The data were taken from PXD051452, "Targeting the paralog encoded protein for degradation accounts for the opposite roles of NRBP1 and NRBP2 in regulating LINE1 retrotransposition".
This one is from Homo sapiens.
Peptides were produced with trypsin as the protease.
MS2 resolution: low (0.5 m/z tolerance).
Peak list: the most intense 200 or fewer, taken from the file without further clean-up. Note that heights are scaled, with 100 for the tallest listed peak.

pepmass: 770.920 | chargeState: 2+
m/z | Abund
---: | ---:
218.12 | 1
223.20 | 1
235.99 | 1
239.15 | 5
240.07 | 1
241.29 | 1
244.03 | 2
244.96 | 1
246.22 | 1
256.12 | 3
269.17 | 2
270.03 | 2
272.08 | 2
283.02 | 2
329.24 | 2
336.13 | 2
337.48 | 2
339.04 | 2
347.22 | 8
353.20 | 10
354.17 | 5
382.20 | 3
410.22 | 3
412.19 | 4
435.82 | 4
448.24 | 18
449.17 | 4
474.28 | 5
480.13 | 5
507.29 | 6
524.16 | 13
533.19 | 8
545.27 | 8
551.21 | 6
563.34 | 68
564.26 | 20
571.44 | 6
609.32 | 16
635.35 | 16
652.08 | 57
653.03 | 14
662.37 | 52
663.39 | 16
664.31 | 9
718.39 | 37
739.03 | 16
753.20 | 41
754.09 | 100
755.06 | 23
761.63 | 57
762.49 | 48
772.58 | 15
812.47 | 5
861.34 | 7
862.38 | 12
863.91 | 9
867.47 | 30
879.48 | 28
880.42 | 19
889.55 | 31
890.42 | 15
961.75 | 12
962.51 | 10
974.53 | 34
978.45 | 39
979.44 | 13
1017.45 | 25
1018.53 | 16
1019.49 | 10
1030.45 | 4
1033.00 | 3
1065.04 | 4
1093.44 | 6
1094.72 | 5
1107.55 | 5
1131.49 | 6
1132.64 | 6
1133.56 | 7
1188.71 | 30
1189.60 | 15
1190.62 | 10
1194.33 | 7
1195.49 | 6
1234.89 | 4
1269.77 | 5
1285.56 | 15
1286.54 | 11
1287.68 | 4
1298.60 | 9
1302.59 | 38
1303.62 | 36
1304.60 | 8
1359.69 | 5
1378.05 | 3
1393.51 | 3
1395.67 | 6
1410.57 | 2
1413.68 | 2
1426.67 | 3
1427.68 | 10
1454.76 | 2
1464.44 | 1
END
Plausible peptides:
1) (+26)-VLNGNQQVVDTSLK 80%
Measured neutral mass: 1539.825 Da
Ion assignments:
| m/z | ion |
|---|---|
| 239.15 | b2 |
| 329.24 | y3-H2O |
| 336.13 | b3-NH3 |
| 347.22 | y3 |
| 353.20 | b3 |
| 382.20 | a4 |
| 410.22 | b4 |
| 448.24 | y4 |
| 449.17 | y4 isotope |
| 507.29 | b5-NH3 |
| 524.16 | b5 |
| 545.27 | y5-H2O |
| 563.34 | y5 |
| 564.26 | y5 isotope |
| 635.35 | b6-NH3 |
| 652.08 | y12++ |
| 662.37 | y6 |
| 663.39 | y6 isotope |
| 861.34 | b8-H2O |
| 862.38 | b8-NH3 |
| 879.48 | b8 |
| 880.42 | b8 isotope |
| 889.55 | y8 |
| 890.42 | y8 isotope |
| 978.45 | b9 |
| 979.44 | b9 isotope |
| 1017.45 | y9 |
| 1018.53 | y9 isotope |
| 1093.44 | b10 |
| 1131.49 | y10 |
| 1188.71 | y11 |
| 1189.60 | y11 isotope |
| 1285.56 | y12-NH3 |
| 1286.54 | y12-NH3 isotope |
| 1302.59 | y12 |
| 1303.62 | y12 isotope |